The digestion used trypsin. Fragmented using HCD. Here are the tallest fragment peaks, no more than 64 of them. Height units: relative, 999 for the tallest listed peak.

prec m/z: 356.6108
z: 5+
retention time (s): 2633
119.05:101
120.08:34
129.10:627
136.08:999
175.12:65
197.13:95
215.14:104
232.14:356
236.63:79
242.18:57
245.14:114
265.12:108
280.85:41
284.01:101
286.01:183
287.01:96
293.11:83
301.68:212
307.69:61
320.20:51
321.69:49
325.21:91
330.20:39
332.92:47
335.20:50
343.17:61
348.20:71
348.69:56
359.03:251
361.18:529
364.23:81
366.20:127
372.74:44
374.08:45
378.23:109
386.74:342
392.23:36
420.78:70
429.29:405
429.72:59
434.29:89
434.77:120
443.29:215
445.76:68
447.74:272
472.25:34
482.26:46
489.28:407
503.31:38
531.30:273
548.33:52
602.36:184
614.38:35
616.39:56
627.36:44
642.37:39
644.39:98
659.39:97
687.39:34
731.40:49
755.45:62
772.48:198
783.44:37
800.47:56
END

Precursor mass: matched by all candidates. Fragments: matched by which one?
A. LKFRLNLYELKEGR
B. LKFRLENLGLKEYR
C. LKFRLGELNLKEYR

LKFRLNLYELKEGR, listed as A. Tally of matched b and y ions: 14 for A, 2 for B and 2 for C.

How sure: confident
Peaks accounted for: imm(F) at 120.08, imm(Y) at 136.08, y1 at 175.12, y2 at 232.14, y4-NH3++ at 236.63, b2 at 242.18, y4++ at 245.14, int YE-CO at 265.12, int YE at 293.11, y5++ at 301.68, y3-H2O at 343.17, y3 at 361.18, y6++ at 366.20, b6-NH3++ at 378.23, b6++ at 386.74, b7-NH3++ at 434.77, b7++ at 443.29, y7++ at 447.74, y4-NH3 at 472.25, y4 at 489.28, int FRLN at 531.30, y5 at 602.36, y6 at 731.40, b6-NH3 at 755.45, b6 at 772.48